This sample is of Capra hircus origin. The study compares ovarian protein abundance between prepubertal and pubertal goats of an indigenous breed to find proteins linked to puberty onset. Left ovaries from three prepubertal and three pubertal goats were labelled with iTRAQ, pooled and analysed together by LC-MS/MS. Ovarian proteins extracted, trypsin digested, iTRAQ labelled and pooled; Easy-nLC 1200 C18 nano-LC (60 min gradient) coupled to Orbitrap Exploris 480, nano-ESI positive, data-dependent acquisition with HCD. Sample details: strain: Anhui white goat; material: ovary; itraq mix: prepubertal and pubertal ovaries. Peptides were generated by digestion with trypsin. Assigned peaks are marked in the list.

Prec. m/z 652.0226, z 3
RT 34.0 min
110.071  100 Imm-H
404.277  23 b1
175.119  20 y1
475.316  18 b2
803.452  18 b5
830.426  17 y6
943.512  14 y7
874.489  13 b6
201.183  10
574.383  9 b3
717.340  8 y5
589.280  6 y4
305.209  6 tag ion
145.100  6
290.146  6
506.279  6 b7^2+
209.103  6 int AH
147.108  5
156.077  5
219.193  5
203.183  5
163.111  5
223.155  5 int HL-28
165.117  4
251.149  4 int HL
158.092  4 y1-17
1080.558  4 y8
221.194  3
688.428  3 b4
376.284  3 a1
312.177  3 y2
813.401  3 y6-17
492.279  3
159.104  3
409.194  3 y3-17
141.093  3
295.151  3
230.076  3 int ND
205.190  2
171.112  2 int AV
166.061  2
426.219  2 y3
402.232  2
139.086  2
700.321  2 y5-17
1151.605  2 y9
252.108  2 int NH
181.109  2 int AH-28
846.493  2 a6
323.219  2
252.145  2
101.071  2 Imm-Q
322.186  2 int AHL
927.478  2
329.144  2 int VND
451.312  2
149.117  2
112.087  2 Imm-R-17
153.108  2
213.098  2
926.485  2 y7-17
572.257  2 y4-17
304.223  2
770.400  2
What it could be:
* [+304.2054]-VAVNDAHLLQYNHR (99%)
PTMs: an iTRAQ 8-plex tag on the N-terminus; Calculated monoisotopic mass: 1953.0487 Da; Precursor error: -1.4 ppm; Bonds covered: 13 of 13